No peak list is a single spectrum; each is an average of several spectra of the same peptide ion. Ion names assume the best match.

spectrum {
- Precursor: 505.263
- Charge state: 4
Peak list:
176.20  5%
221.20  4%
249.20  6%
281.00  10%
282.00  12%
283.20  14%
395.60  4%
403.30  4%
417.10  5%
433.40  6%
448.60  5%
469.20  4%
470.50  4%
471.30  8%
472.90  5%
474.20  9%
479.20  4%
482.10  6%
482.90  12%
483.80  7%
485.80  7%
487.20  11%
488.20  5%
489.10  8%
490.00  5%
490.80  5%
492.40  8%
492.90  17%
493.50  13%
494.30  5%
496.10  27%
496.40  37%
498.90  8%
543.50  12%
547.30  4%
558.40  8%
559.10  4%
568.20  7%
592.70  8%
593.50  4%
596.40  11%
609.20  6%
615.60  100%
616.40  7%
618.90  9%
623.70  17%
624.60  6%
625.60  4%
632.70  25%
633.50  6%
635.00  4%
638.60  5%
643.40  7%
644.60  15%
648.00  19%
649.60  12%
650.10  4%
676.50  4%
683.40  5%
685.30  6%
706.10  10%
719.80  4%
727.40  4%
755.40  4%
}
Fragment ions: [(543.50, "y(10) 2+"), (592.70, "y(11) 2+"), (649.60, "y(12) 2+"), (706.10, "y(13) 2+"), (471.30, "y(13) 3+"), (755.40, "y(14) 2+"), (558.40, "y(15) 3+"), (596.40, "y(16) 3+"), (644.60, "y(18) 3+"), (496.10, "b(10) 2+"), (615.60, "y(17) 3+ or b(18) 3+")]
Ranked matches:
1. SSGNYVIIVGHDVDTGKTR (prob. 98%)
Chemical formula: C86H140N26O30 | Backbone bonds with an ion: 9 of 18 | Residues whose order the peaks leave open: S2-G3, H11-R19

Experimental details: The sample derives from Schizosaccharomyces pombe. The fragments were produced by CID. Expect fragment mass errors of up to 0.5 m/z.